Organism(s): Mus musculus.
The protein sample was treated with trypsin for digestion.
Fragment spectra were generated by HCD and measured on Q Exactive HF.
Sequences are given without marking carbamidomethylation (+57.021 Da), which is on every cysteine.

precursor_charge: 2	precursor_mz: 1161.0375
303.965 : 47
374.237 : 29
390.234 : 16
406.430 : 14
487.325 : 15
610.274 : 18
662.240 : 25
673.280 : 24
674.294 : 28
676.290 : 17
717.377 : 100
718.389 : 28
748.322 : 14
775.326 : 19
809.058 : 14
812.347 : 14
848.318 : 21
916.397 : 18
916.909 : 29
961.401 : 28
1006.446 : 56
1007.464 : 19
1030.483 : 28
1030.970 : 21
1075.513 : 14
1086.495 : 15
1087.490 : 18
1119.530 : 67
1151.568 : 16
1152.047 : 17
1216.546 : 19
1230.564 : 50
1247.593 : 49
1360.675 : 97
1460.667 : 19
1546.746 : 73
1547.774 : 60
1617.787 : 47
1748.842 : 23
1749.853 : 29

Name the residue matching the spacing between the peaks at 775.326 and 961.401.
They sit 186.075 apart, and that matches tryptophan (W) (residue mass 186.079).

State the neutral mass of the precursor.
The value is 2320.060 Da, the product of (m/z − 1.00728) and 2.

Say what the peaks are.
390.234 y3 +KDK, 717.377 y6 +PTE, 1006.446 y8 +CE, 1119.530 y9 +I, 1247.593 y10 +Q, 1360.675 y11 +L, 1546.746 y12 +W, 1617.787 y13 +A, 1748.842 y14 +M, 775.326 b8, 961.401 b9 +W, 1030.483 b18^2, 1230.564 y10-NH3, 1152.047 prec-H2O^2, 1749.853 y14 iso1

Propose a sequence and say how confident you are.
IGGSEEMAWLQICEPTEKDK
Certainty: 0.90

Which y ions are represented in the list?
y3, y6, y8, y9, y10, y11, y12, y13 and y14.

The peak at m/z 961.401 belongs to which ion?
The peak at m/z 961.401 comes from b9, that is, the first 9 residues (IGGSEEMAW), charge 1+.

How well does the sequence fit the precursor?
By calculation the m/z is 1161.0430, which means an error of -4.8 ppm.

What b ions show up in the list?
b8, b9 and b18.